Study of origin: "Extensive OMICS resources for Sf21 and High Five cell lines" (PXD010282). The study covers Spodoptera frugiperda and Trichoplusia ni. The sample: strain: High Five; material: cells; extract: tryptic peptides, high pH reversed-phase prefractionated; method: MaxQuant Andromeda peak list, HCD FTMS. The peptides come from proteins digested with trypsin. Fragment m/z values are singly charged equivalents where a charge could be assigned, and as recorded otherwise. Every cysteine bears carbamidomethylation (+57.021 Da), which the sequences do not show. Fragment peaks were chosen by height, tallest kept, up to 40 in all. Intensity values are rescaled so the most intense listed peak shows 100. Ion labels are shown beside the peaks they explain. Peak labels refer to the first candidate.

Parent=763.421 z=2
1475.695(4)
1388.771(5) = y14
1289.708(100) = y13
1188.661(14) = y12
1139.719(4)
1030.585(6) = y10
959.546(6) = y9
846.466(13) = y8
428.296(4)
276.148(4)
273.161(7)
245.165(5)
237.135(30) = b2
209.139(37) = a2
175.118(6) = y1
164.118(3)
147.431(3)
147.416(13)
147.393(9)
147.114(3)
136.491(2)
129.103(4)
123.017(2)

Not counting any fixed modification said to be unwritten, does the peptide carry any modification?
No, nothing to report.

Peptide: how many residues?
Residue count: 15.

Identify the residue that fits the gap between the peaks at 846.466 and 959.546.
gap=113.080; residue=leucine or isoleucine (L/I); residue mass=113.084

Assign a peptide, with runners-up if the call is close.
HVTASALGLATETVR
Match confidence: 99%
Other possibilities: none

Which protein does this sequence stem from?
T-complex protein 1 subunit delta (LOC113497142, A0A7E5VVN0, Trichoplusia ni), residues 514 to 528.

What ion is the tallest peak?
m/z 1289.708: y13, the last 13 residues (TASALGLATETVR), charge 1+.

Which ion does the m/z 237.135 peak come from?
The annotation at m/z 237.135 is b2, which stands for the first 2 residues (HV), charge 1+.

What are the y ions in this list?
y1, y8, y9, y10, y12, y13 and y14.